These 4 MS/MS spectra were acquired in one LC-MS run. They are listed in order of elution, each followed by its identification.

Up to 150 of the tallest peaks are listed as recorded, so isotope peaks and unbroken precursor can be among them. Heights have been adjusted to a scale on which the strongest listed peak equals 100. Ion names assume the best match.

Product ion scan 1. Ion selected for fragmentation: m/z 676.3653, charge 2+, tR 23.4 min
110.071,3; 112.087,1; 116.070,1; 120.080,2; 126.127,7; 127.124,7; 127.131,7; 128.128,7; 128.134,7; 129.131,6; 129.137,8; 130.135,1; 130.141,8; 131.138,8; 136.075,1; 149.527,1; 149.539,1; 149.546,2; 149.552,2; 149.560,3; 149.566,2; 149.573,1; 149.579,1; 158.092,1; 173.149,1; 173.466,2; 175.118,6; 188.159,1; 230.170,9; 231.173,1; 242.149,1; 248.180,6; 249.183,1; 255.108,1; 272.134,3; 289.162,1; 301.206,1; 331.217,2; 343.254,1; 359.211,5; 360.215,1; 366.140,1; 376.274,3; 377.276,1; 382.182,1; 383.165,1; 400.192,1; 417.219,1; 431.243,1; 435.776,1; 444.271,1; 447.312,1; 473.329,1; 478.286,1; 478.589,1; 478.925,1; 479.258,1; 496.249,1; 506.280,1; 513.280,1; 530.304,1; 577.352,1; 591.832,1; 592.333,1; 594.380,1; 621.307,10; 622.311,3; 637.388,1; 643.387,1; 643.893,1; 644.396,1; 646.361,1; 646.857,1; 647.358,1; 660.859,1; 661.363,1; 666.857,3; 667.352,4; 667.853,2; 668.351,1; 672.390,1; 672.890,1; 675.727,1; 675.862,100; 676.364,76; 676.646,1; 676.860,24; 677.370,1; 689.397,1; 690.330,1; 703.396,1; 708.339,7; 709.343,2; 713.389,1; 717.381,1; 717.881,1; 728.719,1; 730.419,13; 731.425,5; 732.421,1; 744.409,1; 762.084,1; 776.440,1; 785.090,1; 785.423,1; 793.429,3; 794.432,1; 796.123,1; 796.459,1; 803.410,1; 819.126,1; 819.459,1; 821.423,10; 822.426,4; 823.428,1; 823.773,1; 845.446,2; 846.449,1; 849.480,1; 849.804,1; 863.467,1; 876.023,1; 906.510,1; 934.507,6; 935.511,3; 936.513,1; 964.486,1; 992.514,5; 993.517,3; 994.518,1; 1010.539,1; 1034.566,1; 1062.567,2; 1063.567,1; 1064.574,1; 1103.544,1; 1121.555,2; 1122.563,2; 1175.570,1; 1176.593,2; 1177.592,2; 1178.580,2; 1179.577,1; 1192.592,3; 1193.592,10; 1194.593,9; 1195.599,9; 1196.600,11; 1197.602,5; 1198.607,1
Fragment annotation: [(112.087, "immonium R-17"), (120.080, "immonium F"), (126.127, "tag reporter"), (127.124, "tag reporter"), (127.131, "tag reporter"), (128.128, "tag reporter"), (128.134, "tag reporter"), (129.131, "tag reporter"), (129.137, "tag reporter"), (130.135, "tag reporter"), (130.141, "tag reporter"), (131.138, "tag reporter"), (158.092, "y1-17"), (175.118, "y1"), (230.170, "whole tag"), (231.173, "whole tag M+1"), (242.149, "int(LQ)"), (272.134, "y2-17"), (289.162, "y2"), (331.217, "a1"), (359.211, "b1"), (360.215, "b1 M+1"), (400.192, "y3-17"), (417.219, "y3"), (478.286, "a2"), (506.280, "b2"), (513.280, "y4-17"), (530.304, "y4"), (621.307, "b3"), (622.311, "b3 M+1"), (643.387, "y5"), (666.857, "parent-18(2+)"), (667.352, "parent-17(2+)"), (667.853, "parent-17(2+) M+1"), (668.351, "parent-17(2+) M+2"), (675.862, "parent(2+)"), (676.364, "parent(2+) M+1"), (676.860, "parent(2+) M+2"), (690.330, "b4-18"), (708.339, "b4"), (709.343, "b4 M+1"), (713.389, "y6-17"), (730.419, "y6"), (731.425, "y6 M+1"), (793.429, "a5"), (794.432, "a5 M+1"), (803.410, "b5-18"), (821.423, "b5"), (822.426, "b5 M+1"), (823.428, "b5 M+2"), (845.446, "y7"), (846.449, "y7 M+1"), (906.510, "a6"), (934.507, "b6"), (935.511, "b6 M+1"), (936.513, "b6 M+2"), (992.514, "y8"), (993.517, "y8 M+1"), (994.518, "y8 M+2"), (1034.566, "a7"), (1062.567, "b7"), (1063.567, "b7 M+1"), (1064.574, "b7 M+2")]
Possible identities:
* (tmt)-EFDSILQNR as its M+1 isotope | almost certain
PTMs: a TMT 6/10/11-plex tag on the N-terminus | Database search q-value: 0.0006 | Taxon: Chaetomium thermophilum | Observed mass: 1350.716 Da (M+1 peak)

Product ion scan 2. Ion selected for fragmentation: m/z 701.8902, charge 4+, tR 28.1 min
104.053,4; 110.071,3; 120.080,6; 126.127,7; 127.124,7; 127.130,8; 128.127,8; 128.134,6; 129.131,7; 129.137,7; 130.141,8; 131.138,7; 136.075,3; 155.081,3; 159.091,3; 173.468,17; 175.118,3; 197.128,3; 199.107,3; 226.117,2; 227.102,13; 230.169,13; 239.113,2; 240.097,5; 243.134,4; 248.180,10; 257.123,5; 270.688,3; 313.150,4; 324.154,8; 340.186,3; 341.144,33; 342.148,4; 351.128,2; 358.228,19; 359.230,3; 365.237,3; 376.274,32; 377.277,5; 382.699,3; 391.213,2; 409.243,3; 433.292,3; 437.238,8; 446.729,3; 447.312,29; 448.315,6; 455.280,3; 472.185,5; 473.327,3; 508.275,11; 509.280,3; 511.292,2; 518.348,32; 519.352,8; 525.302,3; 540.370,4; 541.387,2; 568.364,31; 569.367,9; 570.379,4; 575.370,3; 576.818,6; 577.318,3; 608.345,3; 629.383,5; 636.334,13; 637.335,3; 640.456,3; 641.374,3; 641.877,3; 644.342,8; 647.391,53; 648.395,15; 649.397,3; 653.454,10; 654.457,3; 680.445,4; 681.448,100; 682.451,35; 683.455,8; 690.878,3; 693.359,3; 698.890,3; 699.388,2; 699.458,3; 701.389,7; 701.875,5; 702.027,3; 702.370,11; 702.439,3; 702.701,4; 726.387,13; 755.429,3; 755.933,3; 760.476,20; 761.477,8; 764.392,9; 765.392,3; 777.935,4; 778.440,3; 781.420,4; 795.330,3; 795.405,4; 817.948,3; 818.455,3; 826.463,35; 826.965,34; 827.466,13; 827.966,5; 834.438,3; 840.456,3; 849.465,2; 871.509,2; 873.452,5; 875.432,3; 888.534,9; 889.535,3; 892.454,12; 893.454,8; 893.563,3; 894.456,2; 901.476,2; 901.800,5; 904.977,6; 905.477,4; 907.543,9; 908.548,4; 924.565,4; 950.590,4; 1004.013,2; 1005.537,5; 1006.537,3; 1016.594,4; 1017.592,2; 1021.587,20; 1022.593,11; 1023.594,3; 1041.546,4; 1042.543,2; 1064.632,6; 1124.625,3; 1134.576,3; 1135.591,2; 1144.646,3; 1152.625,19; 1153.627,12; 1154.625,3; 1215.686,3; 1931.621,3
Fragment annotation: [(104.053, "immonium M"), (126.127, "tag reporter"), (127.124, "tag reporter"), (127.130, "tag reporter"), (128.127, "tag reporter"), (128.134, "tag reporter"), (129.131, "tag reporter"), (129.137, "tag reporter"), (130.141, "tag reporter"), (131.138, "tag reporter"), (199.107, "int(PE-28)"), (227.102, "int(PE)"), (230.169, "whole tag"), (243.134, "int(EL)"), (257.123, "int(QQ)"), (324.154, "int(PPE)"), (340.186, "int(IPE)"), (341.144, "int(PEN)"), (342.148, "int(PEN) M+1"), (358.228, "b1"), (359.230, "b1 M+1"), (376.274, "y1"), (377.277, "y1 M+1"), (437.238, "int(PPEL)"), (447.312, "y2"), (448.315, "y2 M+1"), (455.280, "b2"), (472.185, "int(PENM)"), (508.275, "int(PPELA)"), (509.280, "int(PPELA) M+1"), (518.348, "y3"), (519.352, "y3 M+1"), (540.370, "a3"), (568.364, "b3"), (569.367, "b3 M+1"), (608.345, "y9(2+)"), (629.383, "y4-18"), (636.334, "int(PPELAQ)"), (637.335, "int(PPELAQ) M+1"), (647.391, "y4"), (648.395, "y4 M+1"), (649.397, "y4 M+2"), (653.454, "a4"), (654.457, "a4 M+1"), (681.448, "b4"), (682.451, "b4 M+1"), (683.455, "b4 M+2"), (760.476, "y5"), (761.477, "y5 M+1"), (777.935, "y12(2+)"), (778.440, "y12(2+) M+1"), (817.948, "y13-17(2+)"), (818.455, "y13-17(2+) M+1"), (826.463, "y13(2+)"), (826.965, "y13(2+) M+1"), (827.466, "y13(2+) M+2"), (827.966, "y13(2+) M+3"), (871.509, "y6-17"), (888.534, "y6"), (889.535, "y6 M+1"), (907.543, "b6"), (908.548, "b6 M+1"), (1016.594, "y7"), (1017.592, "y7 M+1"), (1021.587, "b7"), (1022.593, "b7 M+1"), (1023.594, "b7 M+2"), (1124.625, "a8"), (1144.646, "y8"), (1152.625, "b8"), (1153.627, "b8 M+1"), (1154.625, "b8 M+2"), (1215.686, "y9")]
Possible identities:
* (tmt)-QPLIPENMPPELAQQQIEAAK(tmt) as its M+1 isotope | almost certain
PTMs: a TMT 6/10/11-plex tag on the N-terminus and a TMT 6/10/11-plex tag on K21 | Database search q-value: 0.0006 | Taxon: Chaetomium thermophilum | Observed mass: 2803.532 Da (M+1 peak)

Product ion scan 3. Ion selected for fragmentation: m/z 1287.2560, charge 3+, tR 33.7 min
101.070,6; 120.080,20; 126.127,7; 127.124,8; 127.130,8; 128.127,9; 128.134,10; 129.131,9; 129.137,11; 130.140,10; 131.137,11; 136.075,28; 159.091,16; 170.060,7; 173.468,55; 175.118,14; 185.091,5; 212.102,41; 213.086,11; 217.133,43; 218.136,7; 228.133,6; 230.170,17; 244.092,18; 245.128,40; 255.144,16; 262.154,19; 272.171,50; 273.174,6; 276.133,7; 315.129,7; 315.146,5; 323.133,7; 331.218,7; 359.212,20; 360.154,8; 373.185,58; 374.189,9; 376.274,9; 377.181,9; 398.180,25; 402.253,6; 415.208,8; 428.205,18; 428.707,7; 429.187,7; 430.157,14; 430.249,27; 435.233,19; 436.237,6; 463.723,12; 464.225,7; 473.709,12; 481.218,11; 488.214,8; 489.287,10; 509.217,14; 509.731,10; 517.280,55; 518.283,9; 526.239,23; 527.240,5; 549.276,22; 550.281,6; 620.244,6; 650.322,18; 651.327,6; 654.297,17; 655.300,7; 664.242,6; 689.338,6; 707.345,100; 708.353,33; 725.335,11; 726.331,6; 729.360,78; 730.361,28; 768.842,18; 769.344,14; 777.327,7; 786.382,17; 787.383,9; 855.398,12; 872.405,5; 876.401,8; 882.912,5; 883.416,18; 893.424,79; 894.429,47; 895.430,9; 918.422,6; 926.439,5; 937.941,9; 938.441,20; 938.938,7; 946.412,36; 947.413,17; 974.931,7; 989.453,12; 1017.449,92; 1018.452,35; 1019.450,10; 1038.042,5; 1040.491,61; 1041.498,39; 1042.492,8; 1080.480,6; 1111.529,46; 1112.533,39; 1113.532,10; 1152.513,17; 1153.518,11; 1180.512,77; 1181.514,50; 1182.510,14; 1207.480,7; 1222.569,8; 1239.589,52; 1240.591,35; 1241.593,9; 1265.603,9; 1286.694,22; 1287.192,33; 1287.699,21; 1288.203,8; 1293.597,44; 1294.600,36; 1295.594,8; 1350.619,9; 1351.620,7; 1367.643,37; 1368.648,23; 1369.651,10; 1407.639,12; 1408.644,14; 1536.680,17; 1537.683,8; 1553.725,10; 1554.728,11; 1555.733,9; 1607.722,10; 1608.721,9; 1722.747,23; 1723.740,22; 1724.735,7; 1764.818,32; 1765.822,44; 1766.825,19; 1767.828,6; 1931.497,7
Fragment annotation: [(101.070, "immonium Q"), (120.080, "immonium F"), (126.127, "tag reporter"), (127.124, "tag reporter"), (127.130, "tag reporter"), (128.127, "tag reporter"), (128.134, "tag reporter"), (129.131, "tag reporter"), (129.137, "tag reporter"), (130.140, "tag reporter"), (131.137, "tag reporter"), (136.075, "immonium Y"), (159.091, "immonium W"), (175.118, "y1"), (185.091, "int(SP)"), (212.102, "int(PN)"), (213.086, "int(PN(deam))"), (217.133, "int(PF-28)"), (218.136, "int(PF-28) M+1"), (228.133, "int(IN)"), (230.170, "whole tag"), (244.092, "int(NE)"), (245.128, "int(PF)"), (255.144, "y2-17"), (272.171, "y2"), (273.174, "y2 M+1"), (276.133, "int(FQ)"), (315.129, "int(NEA)"), (315.146, "int(WQ)"), (331.218, "a1"), (359.212, "b1"), (360.154, "int(DPF)"), (373.185, "int(PFQ)"), (374.189, "int(PFQ) M+1"), (398.180, "int(PNW)"), (402.253, "a2"), (429.187, "int(NWQ)"), (430.157, "int(NEAD)"), (430.249, "b2"), (435.233, "y3"), (436.237, "y3 M+1"), (488.214, "int(DPFQ)"), (489.287, "a3"), (517.280, "b3"), (518.283, "b3 M+1"), (526.239, "int(QPNW)"), (527.240, "int(QPNW) M+1"), (549.276, "y4"), (550.281, "y4 M+1"), (650.322, "y5"), (651.327, "y5 M+1"), (654.297, "int(PNWQQ)"), (655.300, "int(PNWQQ) M+1"), (664.242, "int(PN(deam)GC(cam)AY)"), (689.338, "y6-18"), (707.345, "y6"), (708.353, "y6 M+1"), (725.335, "int(PNWQQA)"), (729.360, "b5"), (730.361, "b5 M+1"), (786.382, "b6"), (787.383, "b6 M+1"), (876.401, "y7-17"), (882.912, "y14(2+)"), (883.416, "y14(2+) M+1"), (893.424, "y7"), (894.429, "y7 M+1"), (895.430, "y7 M+2"), (918.422, "a7"), (937.941, "y15-18(2+)"), (938.441, "y15-18(2+) M+1"), (938.938, "y15-18(2+) M+2"), (946.412, "b7"), (947.413, "b7 M+1"), (989.453, "a8"), (1017.449, "b8"), (1018.452, "b8 M+1"), (1019.450, "b8 M+2"), (1040.491, "y8"), (1041.498, "y8 M+1"), (1111.529, "y9"), (1112.533, "y9 M+1"), (1113.532, "y9 M+2"), (1152.513, "a9"), (1153.518, "a9 M+1"), (1180.512, "b9"), (1181.514, "b9 M+1"), (1182.510, "b9 M+2"), (1222.569, "y10-17"), (1239.589, "y10"), (1240.591, "y10 M+1"), (1241.593, "y10 M+2"), (1265.603, "a10"), (1293.597, "b10"), (1294.600, "b10 M+1"), (1295.594, "b10 M+2"), (1350.619, "y11-17"), (1351.620, "y11-17 M+1"), (1367.643, "y11"), (1368.648, "y11 M+1"), (1369.651, "y11 M+2"), (1407.639, "b11"), (1408.644, "b11 M+1"), (1536.680, "b12"), (1537.683, "b12 M+1"), (1553.725, "y12"), (1554.728, "y12 M+1"), (1555.733, "y12 M+2"), (1607.722, "b13"), (1608.721, "b13 M+1"), (1722.747, "b14"), (1723.740, "b14 M+1"), (1724.735, "b14 M+2"), (1764.818, "y14"), (1765.822, "y14 M+1"), (1766.825, "y14 M+2"), (1767.828, "y14 M+3")]
Possible identities:
* (tmt)-EASPN(deam)GC(cam)AYINEADPFQPNWQQAFWGTNYPR as its M+1 isotope | highly likely
PTMs: a TMT 6/10/11-plex tag on the N-terminus, deamidation on N5 and carbamidomethylation on C7 | Taxon: Chaetomium thermophilum | Observed mass: 3858.746 Da (M+1 peak)

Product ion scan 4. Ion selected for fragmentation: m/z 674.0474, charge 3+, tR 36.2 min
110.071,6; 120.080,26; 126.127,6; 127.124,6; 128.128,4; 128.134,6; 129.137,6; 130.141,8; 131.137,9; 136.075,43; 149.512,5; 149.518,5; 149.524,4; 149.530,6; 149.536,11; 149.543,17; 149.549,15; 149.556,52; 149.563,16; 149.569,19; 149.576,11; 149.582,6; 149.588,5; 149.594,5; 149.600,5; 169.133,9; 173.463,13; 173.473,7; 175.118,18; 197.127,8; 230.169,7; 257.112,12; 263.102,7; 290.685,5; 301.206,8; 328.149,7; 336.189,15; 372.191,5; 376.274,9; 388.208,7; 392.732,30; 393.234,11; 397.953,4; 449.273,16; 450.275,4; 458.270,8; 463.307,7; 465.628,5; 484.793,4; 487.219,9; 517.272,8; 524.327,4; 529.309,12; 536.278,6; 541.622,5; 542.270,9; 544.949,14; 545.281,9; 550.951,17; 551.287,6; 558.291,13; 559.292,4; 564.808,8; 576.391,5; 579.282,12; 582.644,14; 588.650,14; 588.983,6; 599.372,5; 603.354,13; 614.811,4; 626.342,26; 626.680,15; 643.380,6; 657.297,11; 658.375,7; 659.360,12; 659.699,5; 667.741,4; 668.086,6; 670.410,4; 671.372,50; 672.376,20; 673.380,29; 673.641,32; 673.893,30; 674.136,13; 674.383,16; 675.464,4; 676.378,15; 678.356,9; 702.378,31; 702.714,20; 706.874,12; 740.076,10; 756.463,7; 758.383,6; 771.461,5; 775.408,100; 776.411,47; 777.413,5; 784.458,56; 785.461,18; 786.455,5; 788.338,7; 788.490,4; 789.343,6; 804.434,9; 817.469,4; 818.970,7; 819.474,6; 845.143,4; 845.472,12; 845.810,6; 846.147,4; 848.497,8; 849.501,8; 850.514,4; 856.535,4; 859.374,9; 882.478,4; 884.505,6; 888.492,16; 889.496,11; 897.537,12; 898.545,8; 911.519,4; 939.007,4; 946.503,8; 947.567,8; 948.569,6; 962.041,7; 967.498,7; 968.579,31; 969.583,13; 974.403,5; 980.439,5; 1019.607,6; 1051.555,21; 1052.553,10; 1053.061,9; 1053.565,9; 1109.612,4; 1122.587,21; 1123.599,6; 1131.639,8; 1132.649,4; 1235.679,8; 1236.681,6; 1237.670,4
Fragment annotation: [(120.080, "immonium F"), (126.127, "tag reporter"), (127.124, "tag reporter"), (128.128, "tag reporter"), (128.134, "tag reporter"), (129.137, "tag reporter"), (130.141, "tag reporter"), (131.137, "tag reporter"), (136.075, "immonium Y"), (175.118, "y1"), (230.169, "whole tag"), (301.206, "b1"), (388.208, "y7(2+)"), (517.272, "y9-18(2+)"), (558.291, "b3"), (559.292, "b3 M+1"), (579.282, "y5"), (643.380, "a4"), (671.372, "b4"), (672.376, "b4 M+1"), (678.356, "y6"), (756.463, "a5"), (758.383, "y7-17"), (775.408, "y7"), (776.411, "y7 M+1"), (777.413, "y7 M+2"), (784.458, "b5"), (785.461, "b5 M+1"), (888.492, "y8"), (889.496, "y8 M+1"), (897.537, "b6"), (898.545, "b6 M+1"), (968.579, "b7"), (969.583, "b7 M+1"), (1051.555, "y9"), (1052.553, "y9 M+1"), (1053.565, "y9 M+2"), (1122.587, "y10"), (1123.599, "y10 M+1"), (1131.639, "b8"), (1132.649, "b8 M+1"), (1235.679, "y11"), (1236.681, "y11 M+1")]
Possible identities:
* (tmt)-APC(cam)LLLAYLPVGAFER as its M+1 isotope | almost certain
PTMs: a TMT 6/10/11-plex tag on the N-terminus and carbamidomethylation on C3 | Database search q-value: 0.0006 | Taxon: Chaetomium thermophilum | Observed mass: 2019.120 Da (M+1 peak)

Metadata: The sample is from Thermochaetoides thermophila. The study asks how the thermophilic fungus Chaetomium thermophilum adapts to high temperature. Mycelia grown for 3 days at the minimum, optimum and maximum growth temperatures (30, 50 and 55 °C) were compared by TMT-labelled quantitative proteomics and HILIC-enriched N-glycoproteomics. Sample details: strain: CGMCC 3.17990; material: mycelium; medium: CCM medium; time: 3 days growth; temperature: 30, 50 and 55 °C mixed in one TMT set; fraction: 17. The peptides result from digestion with trypsin. For these measurements the instrument was Q Exactive Plus and fragmentation was done by HCD.